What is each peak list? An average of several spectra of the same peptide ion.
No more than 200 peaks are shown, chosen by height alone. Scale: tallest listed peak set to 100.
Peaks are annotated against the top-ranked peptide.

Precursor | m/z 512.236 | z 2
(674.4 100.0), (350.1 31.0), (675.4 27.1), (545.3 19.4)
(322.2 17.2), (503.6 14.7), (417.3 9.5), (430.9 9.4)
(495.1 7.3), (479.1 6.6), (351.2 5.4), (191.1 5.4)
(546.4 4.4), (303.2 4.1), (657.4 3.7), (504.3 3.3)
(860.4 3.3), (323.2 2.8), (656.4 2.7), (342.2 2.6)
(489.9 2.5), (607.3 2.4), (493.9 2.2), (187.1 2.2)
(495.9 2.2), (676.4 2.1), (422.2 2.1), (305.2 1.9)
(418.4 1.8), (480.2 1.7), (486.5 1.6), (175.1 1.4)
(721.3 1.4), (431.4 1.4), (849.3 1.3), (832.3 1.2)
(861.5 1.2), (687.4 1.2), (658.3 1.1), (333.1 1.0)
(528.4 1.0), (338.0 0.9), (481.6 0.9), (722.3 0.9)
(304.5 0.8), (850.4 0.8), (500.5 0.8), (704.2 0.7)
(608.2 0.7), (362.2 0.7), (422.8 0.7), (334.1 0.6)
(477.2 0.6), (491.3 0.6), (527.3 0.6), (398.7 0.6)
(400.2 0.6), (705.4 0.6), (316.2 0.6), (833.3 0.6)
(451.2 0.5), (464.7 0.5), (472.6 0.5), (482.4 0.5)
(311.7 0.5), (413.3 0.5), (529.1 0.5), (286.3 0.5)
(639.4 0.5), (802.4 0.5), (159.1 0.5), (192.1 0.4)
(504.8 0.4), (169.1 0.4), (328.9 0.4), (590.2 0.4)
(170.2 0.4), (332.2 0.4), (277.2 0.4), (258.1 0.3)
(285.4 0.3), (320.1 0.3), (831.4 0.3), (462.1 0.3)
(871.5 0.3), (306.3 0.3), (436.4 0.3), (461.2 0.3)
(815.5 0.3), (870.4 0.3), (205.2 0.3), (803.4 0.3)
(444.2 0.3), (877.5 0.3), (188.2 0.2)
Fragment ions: y2 +QR at 303.2, y3 +N at 417.3, y4 +Q at 545.3, y5 +E at 674.4, y6 +W at 860.4, y6(2+) at 430.9, b2 +YW at 350.1, b3 +E at 479.1, b4 +Q at 607.3, y5-H2O at 656.4, y5-NH3 at 657.4, a2 at 322.2, b2 isotope at 351.2, y3 isotope at 418.4, b3 isotope at 480.2, y4 isotope at 546.4, b4 isotope at 608.2, y5-NH3 isotope at 658.3, y5 isotope at 675.4, y6 isotope at 861.5
Call: YWEQNQR
Match confidence: 99%
Runners-up: -
Formula: C45H62N14O14 | Explained intensity: 74% | Cleavages seen: 5 of 6

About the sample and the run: Sample from Gallus gallus. MS2 fragmentation method: CID. Low-resolution MS/MS; allow 0.5 m/z on fragment masses.